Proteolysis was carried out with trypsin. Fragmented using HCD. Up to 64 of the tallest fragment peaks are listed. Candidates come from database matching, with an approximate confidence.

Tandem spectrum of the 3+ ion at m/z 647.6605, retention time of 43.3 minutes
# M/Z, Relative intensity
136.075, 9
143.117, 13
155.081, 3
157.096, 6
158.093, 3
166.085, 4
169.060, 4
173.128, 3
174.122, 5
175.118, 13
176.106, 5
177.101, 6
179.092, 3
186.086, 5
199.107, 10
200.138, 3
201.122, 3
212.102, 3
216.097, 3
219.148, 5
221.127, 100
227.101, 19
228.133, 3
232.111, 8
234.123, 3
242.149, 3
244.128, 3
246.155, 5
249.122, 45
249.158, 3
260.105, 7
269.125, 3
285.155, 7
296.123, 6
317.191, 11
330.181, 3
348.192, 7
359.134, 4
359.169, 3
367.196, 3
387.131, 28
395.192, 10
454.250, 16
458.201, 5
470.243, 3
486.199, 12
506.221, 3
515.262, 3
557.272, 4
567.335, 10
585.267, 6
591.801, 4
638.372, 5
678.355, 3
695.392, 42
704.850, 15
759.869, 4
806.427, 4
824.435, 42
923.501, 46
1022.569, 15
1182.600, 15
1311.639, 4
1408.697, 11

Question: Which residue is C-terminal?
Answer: Arginine, i.e. R.

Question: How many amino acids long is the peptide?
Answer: A total of 18 residues.

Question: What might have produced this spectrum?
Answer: TFVGQPEC[Carbamidomethyl]VVEGALHAAR
Estimated probability: 99%

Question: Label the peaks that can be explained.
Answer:
157.096: int. VG
158.093: y1-NH3
175.118: y1
186.086: int. GQ
199.107: int. PE-CO
221.127: a2
227.101: int. PE
232.111: int. C[Carbamidomethyl]V-CO
242.149: int. GAL
246.155: y2
249.122: b2
260.105: int. C[Carbamidomethyl]V
285.155: int. VGQ
317.191: y3
330.181: b3-H2O
348.192: b3
387.131: int. PEC[Carbamidomethyl]
454.250: y4
486.199: int. PEC[Carbamidomethyl]V
515.262: b5-H2O
567.335: y5
585.267: int. PEC[Carbamidomethyl]VV
591.801: y11²⁺
638.372: y6
695.392: y7
704.850: y13²⁺
759.869: y14-H2O²⁺
806.427: y8-H2O
824.435: y8
923.501: y9
1022.569: y10
1182.600: y11
1311.639: y12
1408.697: y13

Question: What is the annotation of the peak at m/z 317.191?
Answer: Peak m/z 317.191 -> y3: the last 3 residues (AAR), charge 1+.

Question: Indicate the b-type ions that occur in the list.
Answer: b2 and b3.

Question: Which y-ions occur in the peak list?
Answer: y1, y2, y3, y4, y5, y6, y7, y8, y9, y10, y11, y12 and y13.